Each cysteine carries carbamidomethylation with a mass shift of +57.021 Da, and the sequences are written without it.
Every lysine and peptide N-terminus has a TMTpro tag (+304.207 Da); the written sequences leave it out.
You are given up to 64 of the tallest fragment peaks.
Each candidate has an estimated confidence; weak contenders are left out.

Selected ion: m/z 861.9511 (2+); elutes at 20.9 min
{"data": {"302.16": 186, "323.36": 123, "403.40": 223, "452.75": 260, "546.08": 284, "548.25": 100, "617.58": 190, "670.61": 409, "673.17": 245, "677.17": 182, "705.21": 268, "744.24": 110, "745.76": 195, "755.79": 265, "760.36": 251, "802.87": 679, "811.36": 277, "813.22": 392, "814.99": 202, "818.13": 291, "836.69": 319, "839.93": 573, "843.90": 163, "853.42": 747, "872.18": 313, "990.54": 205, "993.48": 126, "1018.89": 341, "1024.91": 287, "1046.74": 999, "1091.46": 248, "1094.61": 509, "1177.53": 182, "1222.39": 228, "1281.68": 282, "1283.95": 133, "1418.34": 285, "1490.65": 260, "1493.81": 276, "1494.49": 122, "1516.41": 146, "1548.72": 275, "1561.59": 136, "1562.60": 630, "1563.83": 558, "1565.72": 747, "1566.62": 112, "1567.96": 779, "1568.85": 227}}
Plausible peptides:
1) EGGESSAALATAQAR	confident
Mods: only the fixed ones; Formula: C64[13C]7H120N20[15N]2O27; Calculated monoisotopic mass: 1721.8869 Da; Precursor mass error: +0.4 ppm; Intensity explained: 16%; Bonds covered: 6 of 14; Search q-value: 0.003; Protein match: Tetratricopeptide repeat protein 32 (Ttc32, Q9DAC7); Location: 8-22
Interpreted peaks: y11 1046.74, y9 872.18, y5 546.08, b14 1548.72, b4 677.17, b10 1177.53, b8 993.48, b3 548.25

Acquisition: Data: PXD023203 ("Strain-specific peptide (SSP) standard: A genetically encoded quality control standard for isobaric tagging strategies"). The sample under study is from Mus musculus. Sample details: material: liver; mixed channels: liver from 8 mouse strains (129S1/SvImJ, A/J, C57BL/6J, CAST/EiJ, NOD/ShiLtJ, NZO/HlLtJ, PWK/PhJ, WSB/EiJ). Digest: trypsin. These are CID spectra acquired on Orbitrap Eclipse. MS2 resolution: low (0.5 m/z tolerance).